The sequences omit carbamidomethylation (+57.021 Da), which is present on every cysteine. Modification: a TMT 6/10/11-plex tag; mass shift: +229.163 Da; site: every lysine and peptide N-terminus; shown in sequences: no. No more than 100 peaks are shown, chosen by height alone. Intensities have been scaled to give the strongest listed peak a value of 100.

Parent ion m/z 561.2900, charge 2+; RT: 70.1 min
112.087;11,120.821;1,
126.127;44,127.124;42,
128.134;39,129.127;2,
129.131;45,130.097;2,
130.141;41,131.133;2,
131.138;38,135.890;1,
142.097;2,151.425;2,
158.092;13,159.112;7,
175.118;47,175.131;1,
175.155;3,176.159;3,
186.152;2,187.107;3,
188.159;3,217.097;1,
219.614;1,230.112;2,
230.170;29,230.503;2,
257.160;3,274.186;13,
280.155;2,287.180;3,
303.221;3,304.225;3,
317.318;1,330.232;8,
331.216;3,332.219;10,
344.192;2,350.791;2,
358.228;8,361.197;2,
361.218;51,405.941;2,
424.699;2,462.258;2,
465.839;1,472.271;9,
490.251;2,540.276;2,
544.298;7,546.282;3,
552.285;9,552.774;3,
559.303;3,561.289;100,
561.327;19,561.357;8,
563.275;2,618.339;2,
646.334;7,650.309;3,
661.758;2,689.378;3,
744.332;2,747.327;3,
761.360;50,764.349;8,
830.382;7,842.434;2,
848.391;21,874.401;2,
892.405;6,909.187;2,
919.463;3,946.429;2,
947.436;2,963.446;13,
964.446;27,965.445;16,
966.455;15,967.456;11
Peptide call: QNSSDSVR (99%)
Molecular formula: C41[13C]4H77N14[15N]O18; Mass error: -1.9 ppm; Matched intensity: 76%; Cleavages seen: 7 of 7; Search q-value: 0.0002; Source protein: Inner-arm dynein f/I1 light chain (MOT7, A0A2K3E783); Location: 47-54; Species: Chlamydomonas reinhardtii; Measured neutral mass: 1120.565 Da
Matched peaks: 175.118 -> y1, 274.186 -> y2, 361.218 -> y3, 563.275 -> y5, 650.309 -> y6, 764.349 -> y7, 358.228 -> b1, 472.271 -> b2, 559.303 -> b3, 646.334 -> b4, 761.360 -> b5, 848.391 -> b6, 158.092 -> y1-17, 257.160 -> y2-17, 344.192 -> y3-17, 230.112 -> y4-17^2, 747.327 -> y7-17, 744.332 -> b5-17, 830.382 -> b6-18, 330.232 -> a1, 618.339 -> a4, 552.285 -> prec-18^2, 552.774 -> prec-17^2, 561.289 -> prec^2, 159.112 -> SV-28 internal, 187.107 -> SV internal, 112.087 -> imm(R-17), 230.170 -> tag ion, 126.127 -> tag reporter, 127.124 -> tag reporter, 128.134 -> tag reporter, 129.127 -> tag reporter, 129.131 -> tag reporter, 130.141 -> tag reporter, 131.133 -> tag reporter, 131.138 -> tag reporter

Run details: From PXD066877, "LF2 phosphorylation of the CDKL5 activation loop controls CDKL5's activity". The sample under study is from Chlamydomonas reinhardtii. The study asks how the kinase CDKL5 (LF5) is activated by LF2 and how its loss changes cilia in Chlamydomonas. Purified flagella from wild type and lf5 mutant cells, along with CDKL5 mutant and rescued strains, were compared by TMT-labelled proteomics and phosphoproteomics. Each run holds a TMT mix of several strains. Sample details: method: TMT 6-plex, Q Exactive Plus. Digestion protease: trypsin. Ions fragmented via HCD.